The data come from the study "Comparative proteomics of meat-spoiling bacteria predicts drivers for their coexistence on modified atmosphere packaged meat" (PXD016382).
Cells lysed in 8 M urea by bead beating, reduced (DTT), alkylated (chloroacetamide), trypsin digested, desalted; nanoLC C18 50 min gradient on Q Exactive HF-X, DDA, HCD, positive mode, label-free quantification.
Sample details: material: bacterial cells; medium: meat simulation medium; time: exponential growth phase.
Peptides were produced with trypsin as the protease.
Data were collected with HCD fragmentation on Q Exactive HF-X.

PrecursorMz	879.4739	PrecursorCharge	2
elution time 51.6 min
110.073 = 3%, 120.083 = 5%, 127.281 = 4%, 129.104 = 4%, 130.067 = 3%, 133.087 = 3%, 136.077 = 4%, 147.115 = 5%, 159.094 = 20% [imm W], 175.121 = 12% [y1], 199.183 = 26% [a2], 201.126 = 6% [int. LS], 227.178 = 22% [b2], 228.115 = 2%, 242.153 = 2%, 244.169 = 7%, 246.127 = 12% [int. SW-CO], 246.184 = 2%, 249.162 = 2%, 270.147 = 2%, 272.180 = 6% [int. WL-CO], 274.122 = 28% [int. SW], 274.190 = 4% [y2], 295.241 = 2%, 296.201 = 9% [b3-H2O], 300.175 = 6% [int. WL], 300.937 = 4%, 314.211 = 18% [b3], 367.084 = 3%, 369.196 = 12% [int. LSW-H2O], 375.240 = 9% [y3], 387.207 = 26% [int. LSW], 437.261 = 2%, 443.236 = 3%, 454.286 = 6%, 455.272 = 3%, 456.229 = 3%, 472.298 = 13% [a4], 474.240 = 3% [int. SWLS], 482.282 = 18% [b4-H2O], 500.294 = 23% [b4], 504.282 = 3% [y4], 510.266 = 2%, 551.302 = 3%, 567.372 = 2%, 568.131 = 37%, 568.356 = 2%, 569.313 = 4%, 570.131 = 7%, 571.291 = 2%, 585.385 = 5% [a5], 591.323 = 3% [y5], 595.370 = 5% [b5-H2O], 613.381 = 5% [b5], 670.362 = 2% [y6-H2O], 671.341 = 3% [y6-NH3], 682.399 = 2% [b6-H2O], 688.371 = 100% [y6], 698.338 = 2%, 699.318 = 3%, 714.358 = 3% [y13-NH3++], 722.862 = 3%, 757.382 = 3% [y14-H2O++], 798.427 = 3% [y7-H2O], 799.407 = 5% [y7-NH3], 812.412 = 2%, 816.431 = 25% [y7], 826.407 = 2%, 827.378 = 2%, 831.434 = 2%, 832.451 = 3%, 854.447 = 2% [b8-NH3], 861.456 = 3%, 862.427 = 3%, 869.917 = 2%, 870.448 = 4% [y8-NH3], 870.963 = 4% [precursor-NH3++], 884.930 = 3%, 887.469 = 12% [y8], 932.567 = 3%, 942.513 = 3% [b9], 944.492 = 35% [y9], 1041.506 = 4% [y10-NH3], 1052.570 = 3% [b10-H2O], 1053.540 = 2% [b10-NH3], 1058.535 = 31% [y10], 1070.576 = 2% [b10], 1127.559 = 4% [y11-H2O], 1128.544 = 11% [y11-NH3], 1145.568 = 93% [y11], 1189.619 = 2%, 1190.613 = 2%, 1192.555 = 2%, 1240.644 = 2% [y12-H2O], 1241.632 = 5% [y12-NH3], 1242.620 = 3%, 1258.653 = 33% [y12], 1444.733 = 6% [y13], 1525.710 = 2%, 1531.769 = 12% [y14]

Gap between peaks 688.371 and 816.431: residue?
The residue mass of glutamine (Q) is 128.059, which matches the gap of 128.060.

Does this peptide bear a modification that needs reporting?
Modifications to report: none.

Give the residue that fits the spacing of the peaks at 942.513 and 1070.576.
The match is glutamine (Q): gap 128.063, residue mass 128.059.

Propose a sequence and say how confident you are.
ILSWLSNGAQPSETVR 99%

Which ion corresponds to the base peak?
The ion observed at m/z 688.371 is y6. It represents the last 6 residues (PSETVR), charge 1+.

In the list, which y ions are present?
y1, y2, y3, y4, y5, y6, y7, y8, y9, y10, y11, y12, y13 and y14.